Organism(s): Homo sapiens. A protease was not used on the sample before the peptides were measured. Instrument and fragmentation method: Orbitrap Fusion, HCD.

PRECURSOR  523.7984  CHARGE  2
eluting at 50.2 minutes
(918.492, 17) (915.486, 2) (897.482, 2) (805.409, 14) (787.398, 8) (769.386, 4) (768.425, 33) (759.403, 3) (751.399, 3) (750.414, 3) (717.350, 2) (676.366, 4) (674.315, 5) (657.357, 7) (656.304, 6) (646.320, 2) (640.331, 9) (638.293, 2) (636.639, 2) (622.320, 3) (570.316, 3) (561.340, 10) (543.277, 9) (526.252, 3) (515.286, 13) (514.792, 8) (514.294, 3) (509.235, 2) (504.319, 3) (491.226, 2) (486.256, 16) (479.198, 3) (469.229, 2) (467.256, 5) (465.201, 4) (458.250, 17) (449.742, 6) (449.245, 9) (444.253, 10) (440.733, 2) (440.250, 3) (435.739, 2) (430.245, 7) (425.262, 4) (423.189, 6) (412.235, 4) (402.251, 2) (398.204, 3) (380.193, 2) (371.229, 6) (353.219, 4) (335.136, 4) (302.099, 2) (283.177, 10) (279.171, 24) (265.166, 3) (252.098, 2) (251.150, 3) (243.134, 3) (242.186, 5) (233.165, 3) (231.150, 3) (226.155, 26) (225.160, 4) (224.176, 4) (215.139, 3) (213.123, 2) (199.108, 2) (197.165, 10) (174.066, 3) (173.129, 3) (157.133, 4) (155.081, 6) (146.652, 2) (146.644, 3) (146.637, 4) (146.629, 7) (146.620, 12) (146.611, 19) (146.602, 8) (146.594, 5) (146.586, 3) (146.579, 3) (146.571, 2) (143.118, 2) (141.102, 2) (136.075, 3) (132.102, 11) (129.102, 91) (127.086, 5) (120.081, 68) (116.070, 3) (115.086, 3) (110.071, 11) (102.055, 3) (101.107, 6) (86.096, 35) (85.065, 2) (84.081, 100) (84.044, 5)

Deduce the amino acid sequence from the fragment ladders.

The precursor ion (m/z 523.7984, charge 2+) has a neutral mass of 1045.582 Da.

The y-ion series, read from the C-terminus, with a start of 19.018 (water plus a proton):
y1 132.102: +113.084 = L/I
y2 279.171: +147.069 = F
y4 504.319: +225.148 = possibly K + P
y5 561.340: +57.021 = G
y6 676.366: +115.026 = D
y7 805.409: +129.043 = E
y8 918.492: +113.083 = L/I
Between the last y ion and the whole peptide (MH+): 128.10 = K

b ladder, starting at 1.007 for a proton, read from the N-terminus:
b2 242.186: +241.179 = possibly K + L/I
b3 371.229: +129.043 = E
b4 486.256: +115.027 = D
b5 543.277: +57.021 = G
b6 640.331: +97.054 = P
b7 768.425: +128.094 = K
b8 915.486: +147.061 = F
Beyond the last b ion, up to the whole peptide (MH+, less water): 113.09 = L/I

The peptide comes out as KLEDGPKFL, calculated mass 1045.581 Da. Telling L from I takes more than these masses.

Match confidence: very high
Annotation: y1 = 132.10, y2 = 279.17, y4 = 504.32, y5 = 561.34, y6 = 676.37, y7 = 805.41, y8 = 918.49, b2 = 242.19, b3 = 371.23, b4 = 486.26, b5 = 543.28, b6 = 640.33, b7 = 768.43, b8 = 915.49, b8^2 = 458.25, y7-H2O = 787.40, b2-H2O = 224.18, b2-NH3 = 225.16, b3-H2O = 353.22, b4-NH3 = 469.23, b5-NH3 = 526.25, b6-H2O = 622.32, b7-H2O = 750.41, b7-NH3 = 751.40, b8-H2O = 897.48, b8-H2O^2 = 449.25, b8-NH3^2 = 449.74, a1 = 101.11, prec-H2O^2 = 514.79, prec-NH3^2 = 515.29, internal GP-CO = 127.09, internal GP = 155.08, internal LE-CO = 215.14, internal PK = 226.16, internal LE = 243.13, internal GPK = 283.18, internal EDG = 302.10, internal DGPK = 398.20, internal GPKF = 430.25, immonium E-H2O = 84.04, immonium K-NH3 = 84.08, immonium L/I = 86.10, immonium E = 102.06, immonium F = 120.08